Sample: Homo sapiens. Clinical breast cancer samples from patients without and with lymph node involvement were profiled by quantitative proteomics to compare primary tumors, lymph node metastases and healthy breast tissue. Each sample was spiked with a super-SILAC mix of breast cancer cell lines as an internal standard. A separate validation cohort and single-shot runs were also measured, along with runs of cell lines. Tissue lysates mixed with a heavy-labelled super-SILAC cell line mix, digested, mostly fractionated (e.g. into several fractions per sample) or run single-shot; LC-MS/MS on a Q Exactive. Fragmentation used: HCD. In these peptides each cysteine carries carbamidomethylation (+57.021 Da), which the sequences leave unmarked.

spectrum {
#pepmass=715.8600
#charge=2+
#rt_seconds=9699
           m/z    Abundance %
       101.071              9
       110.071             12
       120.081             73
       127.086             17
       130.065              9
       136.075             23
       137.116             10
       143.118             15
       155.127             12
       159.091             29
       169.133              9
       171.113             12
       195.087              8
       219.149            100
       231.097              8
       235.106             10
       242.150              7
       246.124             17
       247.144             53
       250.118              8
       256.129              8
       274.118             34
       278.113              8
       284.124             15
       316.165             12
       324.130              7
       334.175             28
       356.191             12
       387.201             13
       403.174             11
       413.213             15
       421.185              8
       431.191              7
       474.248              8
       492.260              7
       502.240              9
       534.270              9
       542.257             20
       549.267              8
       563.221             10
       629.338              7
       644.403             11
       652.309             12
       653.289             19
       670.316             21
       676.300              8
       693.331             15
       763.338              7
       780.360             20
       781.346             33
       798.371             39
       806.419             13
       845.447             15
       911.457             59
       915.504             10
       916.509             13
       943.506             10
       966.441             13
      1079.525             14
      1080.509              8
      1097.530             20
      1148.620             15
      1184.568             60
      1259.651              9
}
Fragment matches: y3 = 356.19, y4 = 413.21, y5 = 542.26, y6 = 670.32, y7 = 798.37, y8 = 911.46, y9 = 1097.53, y9(2+) = 549.27, y10 = 1184.57, b2 = 247.14, b3 = 334.18, y6-H2O = 652.31, y6-NH3 = 653.29, y7-H2O = 780.36, y7-NH3 = 781.35, y9-H2O = 1079.53, y9-NH3 = 1080.51, b3-H2O = 316.17, b4-H2O = 502.24, a2 = 219.15, GH internal = 195.09, FS internal = 235.11, LQ internal = 242.15, SW-CO internal = 246.12, SW internal = 274.12, EGH internal = 324.13, SWL internal = 387.20, FSW-H2O internal = 403.17, FSW internal = 421.19, FSWL internal = 534.27, immonium Q = 101.07, immonium H = 110.07, immonium F = 120.08, immonium W = 159.09
Call: VFSWLQQEGHLS [0.99]
Modifications: none
Explained intensity: 71%
Bonds covered: 8 of 11
Precursor neutral mass: 1429.705 Da
Order not shown by the fragments: V1-F2, H10-S12